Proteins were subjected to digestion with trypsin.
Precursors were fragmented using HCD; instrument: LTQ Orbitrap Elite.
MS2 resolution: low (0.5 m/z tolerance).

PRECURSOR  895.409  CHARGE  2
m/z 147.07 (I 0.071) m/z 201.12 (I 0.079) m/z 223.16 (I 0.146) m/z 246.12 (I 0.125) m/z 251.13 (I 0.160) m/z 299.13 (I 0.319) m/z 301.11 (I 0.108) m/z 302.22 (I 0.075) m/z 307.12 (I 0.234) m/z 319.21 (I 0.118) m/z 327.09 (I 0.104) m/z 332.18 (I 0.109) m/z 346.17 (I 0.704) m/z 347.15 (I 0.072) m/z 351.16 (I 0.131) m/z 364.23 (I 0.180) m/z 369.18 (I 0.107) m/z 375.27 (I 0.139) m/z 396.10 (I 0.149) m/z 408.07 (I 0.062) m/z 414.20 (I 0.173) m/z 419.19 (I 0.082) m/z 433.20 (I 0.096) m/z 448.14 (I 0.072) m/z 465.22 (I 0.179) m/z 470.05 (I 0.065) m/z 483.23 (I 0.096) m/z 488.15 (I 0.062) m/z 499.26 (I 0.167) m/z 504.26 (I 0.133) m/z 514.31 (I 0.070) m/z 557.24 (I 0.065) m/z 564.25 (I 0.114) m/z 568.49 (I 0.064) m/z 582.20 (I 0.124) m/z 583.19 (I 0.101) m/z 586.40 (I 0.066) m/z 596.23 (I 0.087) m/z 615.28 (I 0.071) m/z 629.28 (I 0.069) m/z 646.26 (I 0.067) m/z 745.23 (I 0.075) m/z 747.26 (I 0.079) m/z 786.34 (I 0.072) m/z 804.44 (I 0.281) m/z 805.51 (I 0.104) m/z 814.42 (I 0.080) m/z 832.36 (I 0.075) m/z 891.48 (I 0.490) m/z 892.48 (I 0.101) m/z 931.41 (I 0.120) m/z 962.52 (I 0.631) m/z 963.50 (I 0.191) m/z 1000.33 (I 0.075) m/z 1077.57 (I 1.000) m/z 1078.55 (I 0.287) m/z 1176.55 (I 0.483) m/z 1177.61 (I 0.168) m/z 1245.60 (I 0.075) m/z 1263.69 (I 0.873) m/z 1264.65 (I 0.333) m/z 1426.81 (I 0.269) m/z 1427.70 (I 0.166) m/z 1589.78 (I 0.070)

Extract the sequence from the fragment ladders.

The precursor, m/z 895.409 with charge state 2+, has neutral mass 1788.803 Da.

Reading the y ions from the C-terminus, with water plus a proton (19.018) as the start:
y1 147.07: +128.05 = K/Q
y2 246.12: +99.05 = V
y3 375.27: +129.15 = E
y4 504.26: +128.99 = E
y ion 804.44: +300.18 = a gap consistent with H + Y, or N + W
y ion 891.48: +87.04 = S
y ion 962.52: +71.04 = A
y ion 1077.57: +115.05 = D
y ion 1176.55: +98.98 = V
y ion 1263.69: +87.14 = S
y ion 1426.81: +163.12 = Y
y ion 1589.78: +162.97 = Y
From the final y ion to the whole peptide (MH+): 200.03 = a gap consistent with A + E, or C + P, or L/I + S, or T + V

b-ion series, N-terminus onward, starting at 1.007 (a proton):
b2 201.12: +200.11 = a gap consistent with A + E, or C + P, or L/I + S, or T + V
b3 364.23: +163.11 = Y

The steps fix <gap 200.11>YYSVDAS<gap 300.18>EEV(K/Q), where a mass stands for residues that they leave open.

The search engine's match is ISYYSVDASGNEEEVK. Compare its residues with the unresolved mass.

200.11 = IS (calculated 200.116)
300.18 = GNE (calculated 300.107)
Peptide mass: 1788.805 Da (calculated).

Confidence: almost certain, 99%
Fragment matches:
1077.57	y10
1263.69	y12
346.17	b3-H2O
962.52	y9
891.48	y8
1176.55	y11
1264.65	y12+i
1078.55	y10+i
804.44	y7
1426.81	y13
963.50	y9+i
364.23	b3
1177.61	y11+i
499.26	a4
1427.70	y13+i
375.27	y3
504.26	y4
246.12	y2
805.51	y7+i
892.48	y8+i
596.23	b5-H2O
201.12	b2
1245.60	y12-H2O
615.28	y5-H2O
147.07	y1
1589.78	y14
586.40	a5